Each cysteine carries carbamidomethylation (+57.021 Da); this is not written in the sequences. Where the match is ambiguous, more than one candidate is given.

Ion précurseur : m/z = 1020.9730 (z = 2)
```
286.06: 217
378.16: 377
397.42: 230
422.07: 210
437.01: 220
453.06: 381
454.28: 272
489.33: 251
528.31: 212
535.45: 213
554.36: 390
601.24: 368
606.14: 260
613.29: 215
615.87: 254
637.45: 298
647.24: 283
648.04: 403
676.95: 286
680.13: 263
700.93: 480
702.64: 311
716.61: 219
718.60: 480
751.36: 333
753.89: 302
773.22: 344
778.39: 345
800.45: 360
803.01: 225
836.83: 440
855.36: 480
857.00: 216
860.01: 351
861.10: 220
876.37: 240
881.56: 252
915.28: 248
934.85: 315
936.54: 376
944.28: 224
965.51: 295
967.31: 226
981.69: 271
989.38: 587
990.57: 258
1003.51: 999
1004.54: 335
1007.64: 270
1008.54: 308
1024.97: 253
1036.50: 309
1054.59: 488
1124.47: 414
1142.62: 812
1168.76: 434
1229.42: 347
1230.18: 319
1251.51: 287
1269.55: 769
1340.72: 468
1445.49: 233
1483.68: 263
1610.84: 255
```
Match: (pyro)-QVIDDM(ox)ATDATMFDVNKK
P(correct): 0.90
Modifications: cyclisation to pyroglutamate on the N-terminus and oxidation on M6
Theoretical neutral mass: 2039.9180 Da
Error: +6.6 ppm
Bond coverage: 5 of 17
Taxon: Escherichia coli
Precursor neutral mass: 2039.931 Da
Order not fixed by the main ion series: Q1-D5, D9-T11, M12-K18
Fragment matches: {"y7": 881.56, "y10": 1168.76, "y11": 1269.55, "y12": 1340.72, "b5": 554.36, "b4-NH3": 422.07, "b8-H2O": 855.36, "b11-H2O": 1142.62, "y8-NH3 or y17²⁺": 965.51}

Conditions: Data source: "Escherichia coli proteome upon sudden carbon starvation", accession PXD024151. The material is from Escherichia coli. The protease used was trypsin. Mass spectrometer LTQ Orbitrap Elite, fragmentation CID. Fragment masses are of low resolution, good to about 0.5 m/z.